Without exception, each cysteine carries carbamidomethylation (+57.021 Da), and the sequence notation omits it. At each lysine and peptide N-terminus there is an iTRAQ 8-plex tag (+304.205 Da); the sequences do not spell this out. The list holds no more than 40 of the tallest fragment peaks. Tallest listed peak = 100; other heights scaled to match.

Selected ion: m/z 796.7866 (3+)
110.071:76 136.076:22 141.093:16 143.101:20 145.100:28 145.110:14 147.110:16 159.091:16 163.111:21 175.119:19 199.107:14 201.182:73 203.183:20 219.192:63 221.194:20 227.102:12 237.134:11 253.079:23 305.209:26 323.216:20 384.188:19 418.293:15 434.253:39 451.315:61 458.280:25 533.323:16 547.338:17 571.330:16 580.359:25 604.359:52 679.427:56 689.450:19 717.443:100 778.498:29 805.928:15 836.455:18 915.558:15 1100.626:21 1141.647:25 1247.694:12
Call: ELGIPTANFPEHVVEK (prob. 99%)
Monoisotopic mass: 2387.3310 Da; Matched intensity: 60%; Backbone bonds with an ion: 12 of 15; Source protein: Riboflavin kinase (C7M84_024609, A0A3R7PCW0)
Fragment matches:
110.071 76 Imm-H
136.076 22 ?
141.093 16 ?
143.101 20 ?
145.100 28 ?
145.110 14 ?
147.110 16 ?
159.091 16 ?
163.111 21 ?
175.119 19 ?
199.107 14 int(PT)
201.182 73 ?
203.183 20 ?
219.192 63 ?
221.194 20 ?
227.102 12 int(PE)
237.134 11 int(HV)
253.079 23 ?
305.209 26 ?
323.216 20 ?
384.188 19 int(PTAN)
418.293 15 ?
434.253 39 b1
451.315 61 y1
458.280 25 y5^2
533.323 16 ?
547.338 17 b2
571.330 16 y7^2
580.359 25 y2
604.359 52 b3
679.427 56 y3
689.450 19 a4
717.443 100 b4
778.498 29 y4
805.928 15 b12^2
836.455 18 y12^2
915.558 15 b6
1100.626 21 b8
1141.647 25 y7
1247.694 12 b9

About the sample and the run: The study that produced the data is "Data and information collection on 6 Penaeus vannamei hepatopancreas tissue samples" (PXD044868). The sample derives from Penaeus vannamei. The sample: material: hepatopancreas; treatment: white spot syndrome virus infection; time: 12 h post infection. The digesting enzyme was trypsin. What were the spectra measured on? Q Exactive HF.